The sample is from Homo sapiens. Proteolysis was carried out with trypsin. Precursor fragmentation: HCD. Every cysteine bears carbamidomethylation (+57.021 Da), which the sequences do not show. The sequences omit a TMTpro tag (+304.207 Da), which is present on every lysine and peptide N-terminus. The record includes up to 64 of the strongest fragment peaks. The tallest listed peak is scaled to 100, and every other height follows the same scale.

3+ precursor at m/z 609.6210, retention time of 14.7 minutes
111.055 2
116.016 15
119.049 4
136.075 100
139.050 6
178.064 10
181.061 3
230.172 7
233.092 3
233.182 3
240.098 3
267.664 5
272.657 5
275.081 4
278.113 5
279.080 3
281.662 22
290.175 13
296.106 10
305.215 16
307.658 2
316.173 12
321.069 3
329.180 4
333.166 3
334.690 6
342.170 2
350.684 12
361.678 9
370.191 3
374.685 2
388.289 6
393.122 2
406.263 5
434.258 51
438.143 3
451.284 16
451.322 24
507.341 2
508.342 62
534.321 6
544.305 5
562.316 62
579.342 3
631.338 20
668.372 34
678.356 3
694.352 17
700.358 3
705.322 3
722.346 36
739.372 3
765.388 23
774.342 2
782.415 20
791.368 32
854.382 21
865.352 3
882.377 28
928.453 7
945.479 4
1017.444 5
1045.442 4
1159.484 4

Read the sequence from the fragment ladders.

From precursor m/z 609.6210 and charge 3+, the neutral mass comes to 1825.841 Da.

y series read C-terminus first; origin at water plus a proton (19.018):
y1 451.322: +432.304 = K(+304.21)
y2 508.342: +57.020 = G
y3 668.372: +160.030 = C(+57.02)
y4 782.415: +114.043 = N
y5 945.479: +163.064 = Y
Remainder from the last y ion to MH+: 881.37 = a gap of unknown composition

b-ion series, N-terminus onward, starting at 1.007 (a proton):
b1 434.258: +433.251 = E with the terminal +304.21
b2 562.316: +128.058 = Q
b3 722.346: +160.030 = C(+57.02)
b4 882.377: +160.031 = C(+57.02)
b5 1045.442: +163.065 = Y
b6 1159.484: +114.042 = N
Between the last b ion and the whole peptide (MH+ - H2O): 649.35 = a gap of unknown composition

The spectrum matches EQCCYNCGK, whose calculated mass is 1825.841 Da.

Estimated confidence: very high, 99%
Assigned peaks:
136.08  Y immonium
508.34  y2
562.32  b2
434.26  b1
722.35  b3
668.37  y3
882.38  b4
451.32  y1
765.39  y4-NH3
854.38  a4
782.42  y4
694.35  a3
305.22  tag ion
928.45  y5-NH3
534.32  a2
334.69  y3 2+
544.31  b2-H2O
1017.44  a5
278.11  int YN
406.26  a1
945.48  y5
1045.44  b5
275.08  int NC
1159.48  b6
438.14  int CYN
321.07  int CC
705.32  b3-NH3
865.35  b4-NH3